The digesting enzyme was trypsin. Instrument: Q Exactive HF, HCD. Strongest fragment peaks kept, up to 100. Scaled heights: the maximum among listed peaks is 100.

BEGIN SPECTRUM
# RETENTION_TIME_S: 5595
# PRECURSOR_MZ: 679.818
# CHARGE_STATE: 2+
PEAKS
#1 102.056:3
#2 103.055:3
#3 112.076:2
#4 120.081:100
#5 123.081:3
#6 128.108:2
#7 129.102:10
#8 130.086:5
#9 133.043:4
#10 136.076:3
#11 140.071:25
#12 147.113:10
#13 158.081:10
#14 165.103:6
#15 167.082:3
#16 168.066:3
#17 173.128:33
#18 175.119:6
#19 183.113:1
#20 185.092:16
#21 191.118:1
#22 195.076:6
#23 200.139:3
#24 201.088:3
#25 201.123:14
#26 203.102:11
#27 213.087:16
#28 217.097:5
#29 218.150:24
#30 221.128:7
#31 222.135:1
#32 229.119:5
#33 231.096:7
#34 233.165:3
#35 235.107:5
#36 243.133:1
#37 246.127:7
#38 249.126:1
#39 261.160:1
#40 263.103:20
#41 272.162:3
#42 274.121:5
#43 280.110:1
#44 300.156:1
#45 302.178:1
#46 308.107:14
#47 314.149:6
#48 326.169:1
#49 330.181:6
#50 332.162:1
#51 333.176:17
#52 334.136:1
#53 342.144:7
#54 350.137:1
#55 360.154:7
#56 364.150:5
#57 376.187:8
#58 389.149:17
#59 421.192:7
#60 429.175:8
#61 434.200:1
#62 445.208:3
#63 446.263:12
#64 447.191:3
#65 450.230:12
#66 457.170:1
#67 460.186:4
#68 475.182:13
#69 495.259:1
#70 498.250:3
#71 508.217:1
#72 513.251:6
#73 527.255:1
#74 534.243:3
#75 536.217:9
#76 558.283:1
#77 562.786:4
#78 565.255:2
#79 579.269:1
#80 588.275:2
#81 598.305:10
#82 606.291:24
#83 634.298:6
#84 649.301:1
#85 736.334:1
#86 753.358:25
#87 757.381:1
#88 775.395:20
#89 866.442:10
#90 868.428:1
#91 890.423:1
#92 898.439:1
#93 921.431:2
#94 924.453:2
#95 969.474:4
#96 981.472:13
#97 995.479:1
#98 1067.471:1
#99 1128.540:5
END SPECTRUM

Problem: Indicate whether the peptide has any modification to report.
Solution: Yes, specifically carbamidomethylation on C7.

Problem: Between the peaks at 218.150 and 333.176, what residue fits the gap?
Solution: Between the peaks lies a gap of 115.026, matching aspartate (D), for which the residue mass is 115.027.

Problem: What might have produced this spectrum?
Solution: ETFDLFC[+57.0215]LDAK
Conf.: 99%

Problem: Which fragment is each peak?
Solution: 102.06 = a1, 120.08 = immonium F, 129.10 = y1-H2O, 130.09 = y1-NH3, 133.04 = immonium C(cam), 147.11 = y1, 200.14 = y2-H2O, 201.12 = y2-NH3, 203.10 = a2, 213.09 = b2-H2O, 218.15 = y2, 229.12 = int(DL), 231.10 = b2, 233.17 = int(LF-CO), 235.11 = int(FD-CO), 246.13 = int(C[+57.0215]L-CO), 261.16 = int(LF), 263.10 = int(FD), 274.12 = int(C[+57.0215]L), 280.11 = int(FC[+57.0215]-CO), 300.16 = int(LDA), 308.11 = int(FC[+57.0215]), 333.18 = y3, 360.15 = b3-H2O, 364.15 = int(TFD), 376.19 = int(FDL), 389.15 = int(C[+57.0215]LD), 421.19 = int(LFC[+57.0215]), 446.26 = y4, 460.19 = int(C[+57.0215]LDA), 475.18 = b4-H2O, 536.22 = int(DLFC[+57.0215]), 606.29 = y5, 736.33 = y6-NH3, 866.44 = y7, 981.47 = y8, 1128.54 = y9

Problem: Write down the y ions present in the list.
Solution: y1, y2, y3, y4, y5, y7, y8 and y9.